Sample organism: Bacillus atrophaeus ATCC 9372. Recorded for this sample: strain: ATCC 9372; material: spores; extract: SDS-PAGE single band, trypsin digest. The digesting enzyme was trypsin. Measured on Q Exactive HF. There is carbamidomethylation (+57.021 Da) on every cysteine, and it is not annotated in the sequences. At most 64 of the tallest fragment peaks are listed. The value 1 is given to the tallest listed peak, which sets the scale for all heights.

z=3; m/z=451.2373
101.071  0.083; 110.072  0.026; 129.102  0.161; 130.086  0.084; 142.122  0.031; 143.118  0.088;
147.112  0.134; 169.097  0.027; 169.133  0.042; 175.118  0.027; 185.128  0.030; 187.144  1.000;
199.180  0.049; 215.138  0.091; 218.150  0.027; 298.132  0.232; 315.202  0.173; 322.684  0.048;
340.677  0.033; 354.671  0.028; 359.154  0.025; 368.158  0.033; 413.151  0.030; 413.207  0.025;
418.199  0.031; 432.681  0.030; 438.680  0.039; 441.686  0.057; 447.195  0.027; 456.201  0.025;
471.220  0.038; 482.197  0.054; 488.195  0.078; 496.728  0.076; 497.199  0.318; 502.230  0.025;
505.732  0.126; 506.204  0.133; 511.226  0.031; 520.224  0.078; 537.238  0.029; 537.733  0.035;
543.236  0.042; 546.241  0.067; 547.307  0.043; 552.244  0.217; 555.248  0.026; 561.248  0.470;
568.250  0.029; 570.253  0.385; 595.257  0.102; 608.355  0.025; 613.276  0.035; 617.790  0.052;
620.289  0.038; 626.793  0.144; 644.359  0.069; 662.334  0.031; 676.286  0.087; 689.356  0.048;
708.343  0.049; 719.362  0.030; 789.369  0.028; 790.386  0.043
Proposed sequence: HREGDLPSEALK [0.90]
Formula: C57H94N18O20 | Monoisotopic mass: 1350.6892 Da | Share of listed intensity explained: 17% | Precursor neutral mass: 1350.690 Da
Assigned peaks:
- b5^2, 298.132
- y1-H2O, 129.102
- y1, 147.112
- b5, 595.257
- y1-NH3, 130.086
- y6, 644.359
- b6, 708.343
- y6^2, 322.684
- y5, 547.307
- b6^2, 354.671
- immonium H, 110.072
- b9-H2O^2, 502.230